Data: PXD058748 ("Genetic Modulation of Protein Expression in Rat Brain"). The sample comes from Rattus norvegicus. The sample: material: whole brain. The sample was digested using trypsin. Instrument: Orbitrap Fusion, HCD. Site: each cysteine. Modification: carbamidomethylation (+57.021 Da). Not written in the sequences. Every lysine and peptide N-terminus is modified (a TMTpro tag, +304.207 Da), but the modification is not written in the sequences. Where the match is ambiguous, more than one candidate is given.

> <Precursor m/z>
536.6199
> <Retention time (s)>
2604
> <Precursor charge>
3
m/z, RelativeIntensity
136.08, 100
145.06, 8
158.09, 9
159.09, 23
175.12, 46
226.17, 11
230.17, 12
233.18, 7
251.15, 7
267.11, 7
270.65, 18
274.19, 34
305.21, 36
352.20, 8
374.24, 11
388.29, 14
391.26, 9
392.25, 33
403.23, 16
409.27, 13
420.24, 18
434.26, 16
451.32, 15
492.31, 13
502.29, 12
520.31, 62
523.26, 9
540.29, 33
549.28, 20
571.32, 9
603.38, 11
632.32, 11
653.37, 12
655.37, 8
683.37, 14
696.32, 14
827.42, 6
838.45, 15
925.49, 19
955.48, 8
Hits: {"SQYSGQLHEVR": "near certain"}
Modifications: only the fixed ones | Elemental formula: C63[13C]7H111N19[15N]2O22 | Mass error: -0.6 ppm | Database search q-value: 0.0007 | Source protein: Oxysterol-binding protein (Osbpl10, F1LWM8) | Position in protein: 234-244 | Organism: Rattus norvegicus | Precursor neutral mass: 1606.838 Da | Residues the ladder does not order: none
Peak annotations: Imm-Y (136.08), b2 (520.31), y1 (175.12), tag ion (305.21), y2 (274.19), b1 (392.25), y4 (540.29), y8 (925.49), y4++ (270.65), y3 (403.23), y7 (838.45), b3 (683.37), a2 (492.31), b2-H2O (502.29), y5 (653.37), y4-NH3 (523.26), y1-NH3 (158.09), a3 (655.37), b6 (955.48), SG internal (145.06), LH internal (251.15), HE internal (267.11), b5 (827.42)